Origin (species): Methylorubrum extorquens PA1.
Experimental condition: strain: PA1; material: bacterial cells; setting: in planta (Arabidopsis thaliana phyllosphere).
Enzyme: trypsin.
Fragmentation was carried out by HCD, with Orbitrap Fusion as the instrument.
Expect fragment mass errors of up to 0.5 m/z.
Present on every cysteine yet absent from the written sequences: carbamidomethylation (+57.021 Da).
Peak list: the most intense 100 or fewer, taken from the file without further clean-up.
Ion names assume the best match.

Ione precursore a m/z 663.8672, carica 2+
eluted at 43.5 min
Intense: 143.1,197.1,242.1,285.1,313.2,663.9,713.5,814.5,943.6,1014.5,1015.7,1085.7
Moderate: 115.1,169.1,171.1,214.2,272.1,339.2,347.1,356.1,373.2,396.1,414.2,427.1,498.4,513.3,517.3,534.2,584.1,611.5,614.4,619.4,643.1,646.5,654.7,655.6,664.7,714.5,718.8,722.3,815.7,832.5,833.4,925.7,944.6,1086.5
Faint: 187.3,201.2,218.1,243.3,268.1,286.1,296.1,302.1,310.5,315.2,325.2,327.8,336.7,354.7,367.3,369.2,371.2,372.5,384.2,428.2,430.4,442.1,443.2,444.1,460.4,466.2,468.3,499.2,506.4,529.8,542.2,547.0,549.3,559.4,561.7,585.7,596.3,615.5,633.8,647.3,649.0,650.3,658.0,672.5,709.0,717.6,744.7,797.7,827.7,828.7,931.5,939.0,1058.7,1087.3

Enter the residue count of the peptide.
Residue count: 14.

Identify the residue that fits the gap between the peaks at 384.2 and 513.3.
gap=129.1; residue=glutamate (E); residue mass=129.0

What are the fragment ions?
a2+ 115.1
b2+ 143.1
y2-NH3+ 201.2
a3+ 214.2
y2+ 218.1
b3+ 242.1
b4+ 313.2
y3+ 347.1
b5-NH3+ 367.3
b5+ 384.2
y4+ 460.4
b6+ 513.3
y5+ 517.3
b7-H2O+ 596.3
b7+ 614.4
y7+ 713.5
y7+ M+1 714.5
y8+ 814.5
y8+ M+1 815.7
y9+ 943.6
y9+ M+1 944.6
y10+ 1014.5
y10+ M+1 1015.7
y11+ 1085.7
y11+ M+1 1086.5

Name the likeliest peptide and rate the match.
AAVAAETPVGLEAK (high)

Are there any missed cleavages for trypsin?
It has none.

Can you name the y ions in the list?
y2, y3, y4, y5, y7, y8, y9, y10 and y11.

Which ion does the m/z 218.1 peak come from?
Peak m/z 218.1 -> y2+: the last 2 residues (AK), charge 1+.

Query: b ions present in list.
b2, b3, b4, b5, b6 and b7.